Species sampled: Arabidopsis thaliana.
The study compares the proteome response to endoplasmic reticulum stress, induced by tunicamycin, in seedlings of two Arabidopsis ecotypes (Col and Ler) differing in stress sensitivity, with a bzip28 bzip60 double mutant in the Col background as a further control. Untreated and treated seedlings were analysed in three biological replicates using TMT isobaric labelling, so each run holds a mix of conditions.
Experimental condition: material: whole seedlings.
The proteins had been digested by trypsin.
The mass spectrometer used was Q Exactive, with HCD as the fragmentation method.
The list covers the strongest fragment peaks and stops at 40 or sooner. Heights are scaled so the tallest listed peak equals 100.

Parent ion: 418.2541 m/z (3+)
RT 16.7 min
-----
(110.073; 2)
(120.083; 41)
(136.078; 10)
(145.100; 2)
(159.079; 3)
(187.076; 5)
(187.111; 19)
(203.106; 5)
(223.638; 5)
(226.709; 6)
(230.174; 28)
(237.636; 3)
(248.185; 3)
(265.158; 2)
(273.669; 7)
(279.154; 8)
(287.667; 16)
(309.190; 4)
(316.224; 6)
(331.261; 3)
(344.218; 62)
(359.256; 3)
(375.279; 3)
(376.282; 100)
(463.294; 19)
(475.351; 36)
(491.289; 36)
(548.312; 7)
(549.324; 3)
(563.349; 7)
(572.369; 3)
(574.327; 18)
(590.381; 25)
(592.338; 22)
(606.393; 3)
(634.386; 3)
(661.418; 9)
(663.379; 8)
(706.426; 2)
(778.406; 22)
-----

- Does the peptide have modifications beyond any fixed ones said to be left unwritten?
  Yes, a TMT 6/10/11-plex tag on the N-terminus and a TMT 6/10/11-plex tag on K7.

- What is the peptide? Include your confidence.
  [TMT6plex]-NFTADVK[TMT6plex]
Assignment confidence: 99%
Runners-up: -

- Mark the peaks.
  imm F at 120.083, AD-CO internal at 159.079, AD internal at 187.076, whole tag at 230.174, a1 at 316.224, b1 at 344.218, y1-NH3 at 359.256, y1 at 376.282, a2 at 463.294, y2 at 475.351, b2 at 491.289, y3-H2O at 572.369, b3-H2O at 574.327, y3 at 590.381, b3 at 592.338, y4 at 661.418, b4 at 663.379, b5 at 778.406

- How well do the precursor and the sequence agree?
  The error is +14.0 ppm relative to the theoretical m/z of 418.2482.

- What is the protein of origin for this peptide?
  Mitochondrial outer membrane protein porin 3 (VDAC3, Q9SMX3), residues 64 to 70; number of other genes with the same peptide: 3.

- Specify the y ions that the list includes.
  y1, y2, y3 and y4.